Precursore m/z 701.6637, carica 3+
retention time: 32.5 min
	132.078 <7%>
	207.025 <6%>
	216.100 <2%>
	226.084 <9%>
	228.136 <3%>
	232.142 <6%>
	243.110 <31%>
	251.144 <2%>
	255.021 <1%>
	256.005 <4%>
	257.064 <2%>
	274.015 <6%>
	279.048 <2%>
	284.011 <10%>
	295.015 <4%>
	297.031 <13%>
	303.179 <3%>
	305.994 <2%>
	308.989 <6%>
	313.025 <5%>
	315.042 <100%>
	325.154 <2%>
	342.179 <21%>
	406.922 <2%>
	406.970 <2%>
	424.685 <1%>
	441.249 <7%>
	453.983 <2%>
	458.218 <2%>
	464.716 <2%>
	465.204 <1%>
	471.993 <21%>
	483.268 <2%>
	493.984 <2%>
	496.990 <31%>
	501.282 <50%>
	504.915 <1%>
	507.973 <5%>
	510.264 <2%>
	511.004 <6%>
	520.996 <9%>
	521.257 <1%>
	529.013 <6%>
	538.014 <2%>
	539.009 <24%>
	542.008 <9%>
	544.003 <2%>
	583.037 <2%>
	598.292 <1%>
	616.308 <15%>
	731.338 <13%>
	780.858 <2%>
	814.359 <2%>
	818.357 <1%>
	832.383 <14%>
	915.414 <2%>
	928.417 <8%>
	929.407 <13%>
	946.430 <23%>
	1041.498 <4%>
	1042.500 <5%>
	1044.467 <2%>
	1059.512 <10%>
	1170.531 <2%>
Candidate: [Carbamyl]-VQVVSSTNGELNTDDPTAGR
ID confidence: highly likely
Calculated mass: 2101.9876 Da; Mass error: -8.7 ppm; Explained intensity: 32%; Bonds covered: 8 of 19; Source protein: Casein kinase I isoform gamma-3 (CSNK1G3, Q9Y6M4); Location: 393-412; Taxon: Homo sapiens; Neutral mass: 2101.969 Da
Fragment assignments: 232.142 is y2; 303.179 is y3; 501.282 is y5; 251.144 is y5 2+; 616.308 is y6; 731.338 is y7; 832.383 is y8; 946.430 is y9; 1059.512 is y10; 483.268 is y5-H2O; 598.292 is y6-H2O; 928.417 is y9-H2O; 929.407 is y9-NH3; 464.716 is y9-H2O 2+; 465.204 is y9-NH3 2+; 1041.498 is y10-H2O; 521.257 is y10-H2O 2+; 1170.531 is y11-H2O; 1042.500 is y10-H2O iso1

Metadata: In terms of species, the sample is from Homo sapiens. Ion dissociation was performed by HCD.